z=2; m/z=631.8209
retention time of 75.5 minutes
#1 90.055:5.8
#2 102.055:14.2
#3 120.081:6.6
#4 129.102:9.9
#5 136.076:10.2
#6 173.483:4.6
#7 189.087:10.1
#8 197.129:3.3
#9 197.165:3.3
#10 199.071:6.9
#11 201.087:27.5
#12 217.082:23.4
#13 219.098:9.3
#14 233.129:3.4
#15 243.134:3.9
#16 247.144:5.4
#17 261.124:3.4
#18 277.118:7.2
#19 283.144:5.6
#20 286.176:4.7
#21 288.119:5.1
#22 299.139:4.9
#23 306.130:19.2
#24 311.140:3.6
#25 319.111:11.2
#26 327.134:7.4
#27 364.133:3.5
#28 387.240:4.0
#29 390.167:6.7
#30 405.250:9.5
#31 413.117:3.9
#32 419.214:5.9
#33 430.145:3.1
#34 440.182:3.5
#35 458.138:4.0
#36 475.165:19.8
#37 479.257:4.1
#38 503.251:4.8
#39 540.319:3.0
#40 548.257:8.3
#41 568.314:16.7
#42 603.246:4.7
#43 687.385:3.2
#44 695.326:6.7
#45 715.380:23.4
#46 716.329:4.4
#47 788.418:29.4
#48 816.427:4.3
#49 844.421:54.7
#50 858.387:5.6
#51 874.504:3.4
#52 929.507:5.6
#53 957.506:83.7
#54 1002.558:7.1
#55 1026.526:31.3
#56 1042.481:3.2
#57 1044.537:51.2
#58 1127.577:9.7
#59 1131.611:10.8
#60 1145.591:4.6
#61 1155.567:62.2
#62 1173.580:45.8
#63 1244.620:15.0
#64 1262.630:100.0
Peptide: KLYYFEISEA - firm, 99%
Chemical formula: C61H87N11O18
Theoretical neutral mass: 1261.6231 Da
Precursor error: +3.3 ppm
Protein: Protocadherin Fat 4 (FAT4, Q6V0I7)
Precursor neutral mass: 1261.627 Da
Marked peaks: y1 (90.055), imm(E) (102.055), imm(F) (120.081), imm(Y) (136.076), SE-CO internal (189.087), SE-H2O internal (199.071), y2-H2O (201.087), SE internal (217.082), y2 (219.098), EI internal (243.134), FE internal (277.118), YF-CO internal (283.144), y3-H2O (288.119), YY-CO internal (299.139), y3 (306.130), YF internal (311.140), YY internal (327.134), b3-H2O (387.240), b3 (405.250), y4 (419.214), YFE internal (440.182), b7^2 (479.257), a4 (540.319), y5 (548.257), b4 (568.314), YYFE internal (603.246), a5 (687.385), y6 (695.326), b5 (715.380), a6 (816.427), b6 (844.421), y7 (858.387), a7 (929.507), b7 (957.506), b8-H2O (1026.526), b8 (1044.537), a9 (1145.591), b9-H2O (1155.567), b9 (1173.580), parent (1262.630)

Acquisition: Sampled organism(s): Homo sapiens. The sample: run type: fraction series; strain: SK-N-MC expressing HLA-A*02:01; material: cells; health: Ewing sarcoma; treatment: untreated; extract: HLA class I peptides (bb7.2 immunoprecipitation); fraction: 6. The experiment did not involve protease digestion of the sample. The spectra were recorded on Orbitrap Fusion.